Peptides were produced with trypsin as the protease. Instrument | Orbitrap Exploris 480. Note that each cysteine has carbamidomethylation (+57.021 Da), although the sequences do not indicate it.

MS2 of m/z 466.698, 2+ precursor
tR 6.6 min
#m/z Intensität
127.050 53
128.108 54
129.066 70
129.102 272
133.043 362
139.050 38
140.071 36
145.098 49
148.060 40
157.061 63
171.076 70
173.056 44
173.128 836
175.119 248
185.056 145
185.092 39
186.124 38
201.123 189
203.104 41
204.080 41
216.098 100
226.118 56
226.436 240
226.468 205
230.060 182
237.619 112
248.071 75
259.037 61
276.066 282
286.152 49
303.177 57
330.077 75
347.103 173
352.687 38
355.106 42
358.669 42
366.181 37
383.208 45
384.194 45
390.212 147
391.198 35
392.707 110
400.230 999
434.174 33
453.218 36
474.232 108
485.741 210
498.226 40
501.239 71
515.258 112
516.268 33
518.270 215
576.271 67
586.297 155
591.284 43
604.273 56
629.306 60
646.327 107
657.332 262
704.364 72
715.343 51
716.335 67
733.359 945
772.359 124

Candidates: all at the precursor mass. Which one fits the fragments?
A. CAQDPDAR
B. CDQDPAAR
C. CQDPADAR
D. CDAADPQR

The answer is D. For the b and y ions, the match counts are 2 for A, 4 for B, 2 for C and 9 for D.

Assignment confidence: 99%
Annotation: 400.23 y3, 133.04 a1, 276.07 b2, 657.33 y6, 175.12 y1, 347.10 b3, 586.30 y5, 772.36 y7, 515.26 y4, 248.07 a2, 303.18 y2, 286.15 y2-NH3, 383.21 y3-NH3, 498.23 y4-NH3